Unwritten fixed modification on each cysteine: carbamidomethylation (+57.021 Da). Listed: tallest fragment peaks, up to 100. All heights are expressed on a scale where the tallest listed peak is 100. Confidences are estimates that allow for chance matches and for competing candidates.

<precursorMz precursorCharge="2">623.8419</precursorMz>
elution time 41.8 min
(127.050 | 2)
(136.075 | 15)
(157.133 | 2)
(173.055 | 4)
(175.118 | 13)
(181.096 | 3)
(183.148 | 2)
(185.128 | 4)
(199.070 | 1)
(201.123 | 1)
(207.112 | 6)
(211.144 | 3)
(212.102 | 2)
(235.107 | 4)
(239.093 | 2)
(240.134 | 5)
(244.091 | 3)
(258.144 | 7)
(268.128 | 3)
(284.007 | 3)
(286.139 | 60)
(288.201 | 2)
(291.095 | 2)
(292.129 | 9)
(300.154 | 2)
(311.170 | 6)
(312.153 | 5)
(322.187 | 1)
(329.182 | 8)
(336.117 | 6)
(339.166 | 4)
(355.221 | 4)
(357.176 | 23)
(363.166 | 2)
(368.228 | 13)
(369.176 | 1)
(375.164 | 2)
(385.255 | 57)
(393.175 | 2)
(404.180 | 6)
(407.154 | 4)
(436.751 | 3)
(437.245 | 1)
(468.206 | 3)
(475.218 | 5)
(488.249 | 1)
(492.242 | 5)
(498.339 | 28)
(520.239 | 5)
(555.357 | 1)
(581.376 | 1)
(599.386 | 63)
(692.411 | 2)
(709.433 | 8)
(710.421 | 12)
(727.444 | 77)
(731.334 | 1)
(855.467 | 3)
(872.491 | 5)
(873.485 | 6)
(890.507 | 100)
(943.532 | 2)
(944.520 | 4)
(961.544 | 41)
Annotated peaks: 136.075 [immonium Y]; 157.133 [internal-LA-CO]; 173.055 [b2]; 175.118 [y1]; 183.148 [internal-LP-CO]; 185.128 [internal-LA]; 207.112 [internal-AY-CO]; 211.144 [internal-LP]; 235.107 [internal-AY]; 258.144 [a3]; 268.128 [b3-H2O]; 286.139 [b3]; 288.201 [y2]; 292.129 [internal-YQ]; 300.154 [internal-DLA]; 329.182 [a4]; 339.166 [b4-H2O]; 355.221 [y6-H2O++]; 357.176 [b4]; 363.166 [internal-AYQ]; 368.228 [y3-NH3]; 375.164 [internal-YQT-H2O]; 385.255 [y3]; 393.175 [internal-YQT]; 436.751 [y7-H2O++]; 437.245 [y7-NH3++]; 492.242 [a5]; 498.339 [y4]; 520.239 [b5]; 581.376 [y5-H2O]; 599.386 [y5]; 709.433 [y6-H2O]; 710.421 [y6-NH3]; 727.444 [y6]; 731.334 [b7-H2O]; 872.491 [y7-H2O]; 873.485 [y7-NH3]; 890.507 [y7]; 943.532 [y8-H2O]; 944.520 [y8-NH3]; 961.544 [y8]
Peptide: GDLAYQTLPLR, probability 99%
Monoisotopic mass: 1245.6717 Da
Precursor error: -2.0 ppm
Share of listed intensity explained: 90%
Cleavages seen: 9 of 10
From protein: Lck-interacting transmembrane adapter 1 (LIME1, Q9H400)
Protein positions: 231-241
Species: Homo sapiens
Residues the ladder does not order: G1-D2

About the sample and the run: Sample: Homo sapiens. Precursors were fragmented using HCD.